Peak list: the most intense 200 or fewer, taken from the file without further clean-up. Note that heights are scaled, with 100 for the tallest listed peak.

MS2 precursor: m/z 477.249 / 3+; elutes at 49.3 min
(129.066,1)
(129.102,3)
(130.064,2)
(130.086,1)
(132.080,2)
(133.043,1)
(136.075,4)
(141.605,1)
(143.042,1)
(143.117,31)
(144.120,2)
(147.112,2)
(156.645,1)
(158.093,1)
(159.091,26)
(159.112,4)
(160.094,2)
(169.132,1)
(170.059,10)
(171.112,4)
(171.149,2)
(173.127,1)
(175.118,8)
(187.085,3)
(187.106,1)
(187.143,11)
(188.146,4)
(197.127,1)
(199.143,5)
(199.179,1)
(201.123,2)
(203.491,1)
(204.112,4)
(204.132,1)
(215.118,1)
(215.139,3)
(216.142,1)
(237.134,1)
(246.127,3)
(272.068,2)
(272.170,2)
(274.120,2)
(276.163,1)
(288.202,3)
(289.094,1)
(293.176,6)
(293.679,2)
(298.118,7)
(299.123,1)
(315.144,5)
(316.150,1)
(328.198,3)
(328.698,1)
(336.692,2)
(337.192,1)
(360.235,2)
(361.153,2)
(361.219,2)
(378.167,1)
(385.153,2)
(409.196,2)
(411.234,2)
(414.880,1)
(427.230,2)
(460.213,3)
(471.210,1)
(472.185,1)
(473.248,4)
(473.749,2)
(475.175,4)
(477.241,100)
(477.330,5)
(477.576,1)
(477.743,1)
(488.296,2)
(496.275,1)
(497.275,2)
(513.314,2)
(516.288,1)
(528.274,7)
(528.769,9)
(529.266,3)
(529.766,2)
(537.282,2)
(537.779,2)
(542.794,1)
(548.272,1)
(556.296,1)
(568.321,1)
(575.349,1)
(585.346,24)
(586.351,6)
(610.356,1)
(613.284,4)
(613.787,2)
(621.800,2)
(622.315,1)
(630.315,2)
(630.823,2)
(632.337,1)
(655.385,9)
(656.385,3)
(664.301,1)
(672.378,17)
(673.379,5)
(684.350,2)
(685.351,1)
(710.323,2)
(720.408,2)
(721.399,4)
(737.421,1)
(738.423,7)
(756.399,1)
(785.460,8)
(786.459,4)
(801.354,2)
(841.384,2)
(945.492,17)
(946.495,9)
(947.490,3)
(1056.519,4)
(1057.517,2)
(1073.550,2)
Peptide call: GIWQC(cam)LSPQK(cam)R, good
Modified residues: carbamidomethylation on C5 and carbamidomethylation on K10
Chemical formula: C62H100N20O17S
Matched intensity: 48%
Backbone bonds with an ion: 9 of 10
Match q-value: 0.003
Source protein: RPE-retinal G protein-coupled receptor (RGR, P47804)
Residues: 275-285
Taxon: Homo sapiens
Residues the ladder does not order: G1-I2
Assignments: immonium C(cam) at 133.043, a2 at 143.117, a2 isotope at 144.120, y1-NH3 at 158.093, immonium W at 159.091, immonium W isotope at 160.094, b2 at 171.112, internal-LS-CO at 173.127, y1 at 175.118, internal-LS at 201.123, internal-C(cam)L-CO at 246.127, internal-C(cam)L at 274.120, internal-QC(cam) at 289.094, y4++ at 293.176, y4++ isotope at 293.679, internal-WQ at 315.144, internal-WQ isotope at 316.150, y5++ at 336.692, y5++ isotope at 337.192, y2 at 360.235, internal-C(cam)LS at 361.153, internal-PQK(cam) at 411.234, y7++ at 473.248, y7++ isotope at 473.749, internal-WQC(cam) at 475.175, y3 at 488.296, y8-H2O++ at 528.274, y8-NH3++ at 528.769, y8-NH3++ isotope at 529.266, y8-NH3++ 2nd isotope at 529.766, y8++ at 537.282, y8++ isotope at 537.779, y4-NH3 at 568.321, y4 at 585.346, y4 isotope at 586.351, y9-NH3++ at 621.800, y9++ at 630.315, y5 at 672.378, y5 isotope at 673.379, y6 at 785.460, y6 isotope at 786.459, y7 at 945.492, y7 isotope at 946.495, y7 2nd isotope at 947.490, y8-NH3 at 1056.519, y8-NH3 isotope at 1057.517, y8 at 1073.550

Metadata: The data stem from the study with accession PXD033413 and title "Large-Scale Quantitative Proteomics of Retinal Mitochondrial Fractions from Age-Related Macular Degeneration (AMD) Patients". Derived from Homo sapiens. Sample conditions: material: retinal pigment epithelium, organelle-enriched fraction; clinical group: no AMD (Minnesota Grading System stage 1). Protein cleavage by trypsin. The experiment used Orbitrap Fusion Lumos as its mass spectrometer.